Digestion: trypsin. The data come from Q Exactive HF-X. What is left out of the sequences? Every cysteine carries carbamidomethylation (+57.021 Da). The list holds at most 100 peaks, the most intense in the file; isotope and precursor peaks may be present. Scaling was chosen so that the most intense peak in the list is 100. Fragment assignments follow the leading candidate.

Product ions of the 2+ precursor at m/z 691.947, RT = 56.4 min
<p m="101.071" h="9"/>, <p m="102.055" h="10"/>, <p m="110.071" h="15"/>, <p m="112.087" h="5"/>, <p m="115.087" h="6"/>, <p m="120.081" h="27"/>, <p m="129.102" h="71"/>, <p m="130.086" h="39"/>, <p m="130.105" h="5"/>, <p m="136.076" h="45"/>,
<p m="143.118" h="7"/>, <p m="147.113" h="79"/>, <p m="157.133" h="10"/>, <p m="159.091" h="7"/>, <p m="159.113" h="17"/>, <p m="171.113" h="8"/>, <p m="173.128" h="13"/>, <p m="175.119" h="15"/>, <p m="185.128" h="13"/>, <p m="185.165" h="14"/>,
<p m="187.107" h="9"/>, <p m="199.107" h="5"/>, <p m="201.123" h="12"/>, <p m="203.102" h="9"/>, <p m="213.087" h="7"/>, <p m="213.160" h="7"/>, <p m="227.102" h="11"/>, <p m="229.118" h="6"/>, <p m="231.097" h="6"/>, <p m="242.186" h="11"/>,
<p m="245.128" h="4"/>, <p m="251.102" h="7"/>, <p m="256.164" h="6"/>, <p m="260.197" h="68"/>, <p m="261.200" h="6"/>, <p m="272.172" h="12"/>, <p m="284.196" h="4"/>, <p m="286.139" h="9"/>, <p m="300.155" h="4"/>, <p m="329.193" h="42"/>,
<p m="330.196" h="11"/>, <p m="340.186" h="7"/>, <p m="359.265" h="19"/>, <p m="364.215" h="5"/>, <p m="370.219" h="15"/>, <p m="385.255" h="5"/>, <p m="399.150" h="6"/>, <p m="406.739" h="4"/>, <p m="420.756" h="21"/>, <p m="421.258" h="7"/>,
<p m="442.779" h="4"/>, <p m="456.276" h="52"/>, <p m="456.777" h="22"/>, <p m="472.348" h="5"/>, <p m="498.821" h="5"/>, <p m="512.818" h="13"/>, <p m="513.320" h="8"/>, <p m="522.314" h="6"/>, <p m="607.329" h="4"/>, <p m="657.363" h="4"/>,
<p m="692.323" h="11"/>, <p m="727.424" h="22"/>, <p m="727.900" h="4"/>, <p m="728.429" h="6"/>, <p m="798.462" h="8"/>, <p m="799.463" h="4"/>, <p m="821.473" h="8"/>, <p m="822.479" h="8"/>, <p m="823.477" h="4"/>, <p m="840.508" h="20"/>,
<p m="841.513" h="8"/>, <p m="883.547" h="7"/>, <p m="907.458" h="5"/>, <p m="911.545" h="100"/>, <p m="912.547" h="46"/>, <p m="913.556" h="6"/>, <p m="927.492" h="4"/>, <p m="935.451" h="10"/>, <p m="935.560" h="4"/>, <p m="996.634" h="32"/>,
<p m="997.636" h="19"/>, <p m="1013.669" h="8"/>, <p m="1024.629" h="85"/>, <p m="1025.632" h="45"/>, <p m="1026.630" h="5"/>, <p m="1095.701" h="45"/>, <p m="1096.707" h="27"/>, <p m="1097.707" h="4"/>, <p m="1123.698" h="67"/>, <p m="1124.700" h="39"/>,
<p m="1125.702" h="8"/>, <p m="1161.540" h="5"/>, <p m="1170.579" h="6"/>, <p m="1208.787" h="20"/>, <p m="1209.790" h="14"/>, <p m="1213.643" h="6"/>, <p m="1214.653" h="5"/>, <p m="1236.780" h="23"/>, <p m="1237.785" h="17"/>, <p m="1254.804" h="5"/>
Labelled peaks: 147.113: y1+ | 260.197: y2+ | 359.265: y3+ | 472.348: y4+ | 1013.669: y9+ | 370.219: b3+ | 727.424: b6+ | 364.215: b6++ | 840.508: b7+ | 420.756: b7++ | 911.545: b8+ | 456.276: b8++ | 1024.629: b9+ | 512.818: b9++ | 1123.698: b10+ | 1236.780: b11+ | 129.102: y1-H2O+ | 130.086: y1-NH3+ | 242.186: y2-H2O+ | 883.547: a8+ | 996.634: a9+ | 1095.701: a10+ | 1208.787: a11+ | 157.133: internal IA-CO | 185.128: internal IA | 185.165: internal IV-CO | 213.160: internal IV | 245.128: internal PF | 284.196: internal AIV | 112.087: Imm-R-NH3 | 120.081: Imm-F | 130.105: y1-H2O+ 13C | 261.200: y2+ 13C | 421.258: b7++ 13C | 456.777: b8++ 13C | 513.320: b9++ 13C | 728.429: b6+ 13C | 841.513: b7+ 13C | 912.547: b8+ 13C | 913.556: b8+ 13C2 | 997.636: a9+ 13C | 1025.632: b9+ 13C | 1026.630: b9+ 13C2 | 1096.707: a10+ 13C | 1097.707: a10+ 13C2 | 1124.700: b10+ 13C | 1125.702: b10+ 13C2 | 1209.790: a11+ 13C | 1237.785: b11+ 13C
Likeliest peptide: VNRPFLIAIVLK, near certain
Chemical formula: C67H115N17O14
Theoretical neutral mass: 1381.8809 Da
Explained intensity: 73%
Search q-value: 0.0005
Precursor neutral mass: 1381.879 Da